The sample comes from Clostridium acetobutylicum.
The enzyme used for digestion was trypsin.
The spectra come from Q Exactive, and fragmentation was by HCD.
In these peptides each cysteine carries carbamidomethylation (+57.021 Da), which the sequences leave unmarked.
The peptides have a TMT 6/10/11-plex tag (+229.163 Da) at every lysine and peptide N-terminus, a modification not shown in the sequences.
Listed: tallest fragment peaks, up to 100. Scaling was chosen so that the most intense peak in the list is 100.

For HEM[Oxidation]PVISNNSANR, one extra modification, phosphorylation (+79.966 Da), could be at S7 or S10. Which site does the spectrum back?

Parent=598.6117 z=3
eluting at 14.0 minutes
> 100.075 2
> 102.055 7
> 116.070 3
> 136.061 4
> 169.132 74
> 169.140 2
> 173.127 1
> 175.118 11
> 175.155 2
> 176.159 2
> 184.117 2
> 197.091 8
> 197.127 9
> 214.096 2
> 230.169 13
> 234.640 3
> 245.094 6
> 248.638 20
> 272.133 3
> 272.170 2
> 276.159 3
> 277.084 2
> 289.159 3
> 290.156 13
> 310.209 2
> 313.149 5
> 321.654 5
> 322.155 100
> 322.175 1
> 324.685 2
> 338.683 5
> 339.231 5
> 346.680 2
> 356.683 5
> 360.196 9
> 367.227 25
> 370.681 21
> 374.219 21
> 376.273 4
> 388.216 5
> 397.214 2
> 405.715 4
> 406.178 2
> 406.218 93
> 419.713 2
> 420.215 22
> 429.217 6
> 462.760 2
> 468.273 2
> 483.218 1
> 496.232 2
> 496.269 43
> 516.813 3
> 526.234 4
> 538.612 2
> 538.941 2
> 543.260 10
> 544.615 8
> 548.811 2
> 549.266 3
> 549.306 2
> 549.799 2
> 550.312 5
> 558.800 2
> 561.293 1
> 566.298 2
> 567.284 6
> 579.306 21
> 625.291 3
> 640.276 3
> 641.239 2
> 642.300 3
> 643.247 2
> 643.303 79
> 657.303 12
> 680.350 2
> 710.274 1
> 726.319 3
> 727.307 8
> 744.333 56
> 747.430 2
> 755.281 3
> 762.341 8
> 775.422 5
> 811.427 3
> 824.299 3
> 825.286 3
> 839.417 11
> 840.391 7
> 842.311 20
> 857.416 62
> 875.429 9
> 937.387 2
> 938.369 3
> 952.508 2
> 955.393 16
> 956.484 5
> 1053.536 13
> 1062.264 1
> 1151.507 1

A fit to y5 at 641.239 and y6 at 755.281 is obtained with S10 and not with S7. S10 bears the modification, and the peptide is HEM[Oxidation]PVISNNS[Phospho]ANR.

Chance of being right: 0.99
Matched peaks: y1 +R 175.12, y2 +N 289.16, y3 +A 360.20, y5 +NS[Phospho] 641.24, y6 +N 755.28, y7 +S 842.31, y8 +I 955.39, y10 +PV 1151.51, b1 +H 367.23, b1^2+ 184.12, b2 +E 496.27, b2^2+ 248.64, b3 +M[Oxidation] 643.30, b3^2+ 322.16, b4^2+ +P 370.68, b5 +V 839.42, b5^2+ 420.22, b6 +I 952.51, y2-NH3 272.13, y4-H3PO4 429.22, y5-H3PO4 543.26, y6-H3PO4 657.30, y7-H3PO4 744.33, y7-H2O 824.30, y7-NH3 825.29, y8-H3PO4 857.42, y8-H2O 937.39, y8-NH3 938.37, y9-H3PO4 956.48, y10-H3PO4 1053.54, b3-CH4SO 579.31, b3-H2O 625.29, b3-H2O^2+ 313.15, b5-CH4SO 775.42, a1 339.23, a2 468.27, a5 811.43, int PV-CO 169.13, int PV 197.13, int M[Oxidation]P 245.09, int EM[Oxidation] 277.08, int PVI 310.21, E immonium 102.06, whole tag 230.17